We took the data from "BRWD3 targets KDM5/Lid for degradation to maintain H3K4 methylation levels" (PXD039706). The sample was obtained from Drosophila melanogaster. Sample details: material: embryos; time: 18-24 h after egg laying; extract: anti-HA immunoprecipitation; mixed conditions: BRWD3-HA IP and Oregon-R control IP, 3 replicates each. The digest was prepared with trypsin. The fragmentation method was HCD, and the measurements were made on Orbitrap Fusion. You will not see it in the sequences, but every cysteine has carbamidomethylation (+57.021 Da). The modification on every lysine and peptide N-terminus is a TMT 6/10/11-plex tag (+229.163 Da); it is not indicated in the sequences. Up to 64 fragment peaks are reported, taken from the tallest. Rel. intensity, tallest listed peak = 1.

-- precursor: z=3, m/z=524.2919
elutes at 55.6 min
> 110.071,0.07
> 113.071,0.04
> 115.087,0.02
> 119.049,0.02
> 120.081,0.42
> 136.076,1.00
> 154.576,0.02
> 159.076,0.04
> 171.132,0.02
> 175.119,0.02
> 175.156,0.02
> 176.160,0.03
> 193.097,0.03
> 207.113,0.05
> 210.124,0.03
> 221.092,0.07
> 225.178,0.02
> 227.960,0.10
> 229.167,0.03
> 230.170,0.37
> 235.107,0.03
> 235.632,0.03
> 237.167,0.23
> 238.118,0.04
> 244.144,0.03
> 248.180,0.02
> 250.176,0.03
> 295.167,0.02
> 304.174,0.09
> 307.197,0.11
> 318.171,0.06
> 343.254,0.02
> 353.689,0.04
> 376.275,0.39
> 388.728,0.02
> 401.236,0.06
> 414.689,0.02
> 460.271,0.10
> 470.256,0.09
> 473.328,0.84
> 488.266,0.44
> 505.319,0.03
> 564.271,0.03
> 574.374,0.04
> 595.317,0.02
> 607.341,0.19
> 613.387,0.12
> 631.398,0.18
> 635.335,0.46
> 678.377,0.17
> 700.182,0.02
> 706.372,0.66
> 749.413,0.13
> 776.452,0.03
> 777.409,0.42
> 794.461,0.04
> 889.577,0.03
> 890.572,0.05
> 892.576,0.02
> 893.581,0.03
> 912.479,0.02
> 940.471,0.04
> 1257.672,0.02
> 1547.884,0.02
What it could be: {"GNSFAAYGTPK": "99%"}
Mods: only the fixed ones; Error: -1.2 ppm; Explained intensity: 86%; Backbone bonds with an ion: 9 of 10
Identified fragments: 376.275 [y1]; 473.328 [y2]; 237.167 [y2++]; 574.374 [y3]; 631.398 [y4]; 794.461 [y5]; 401.236 [b2]; 488.266 [b3]; 635.335 [b4]; 706.372 [b5]; 777.409 [b6]; 940.471 [b7]; 613.387 [y4-H2O]; 307.197 [y4-H2O++]; 776.452 [y5-H2O]; 388.728 [y5-H2O++]; 470.256 [b3-H2O]; 460.271 [a3]; 607.341 [a4]; 678.377 [a5]; 749.413 [a6]; 912.479 [a7]; 159.076 [internal GT]; 193.097 [internal YG-CO]; 207.113 [internal SF-CO]; 221.092 [internal YG]; 235.107 [internal SF]; 120.081 [F immonium]; 136.076 [Y immonium]; 230.170 [cleaved tag]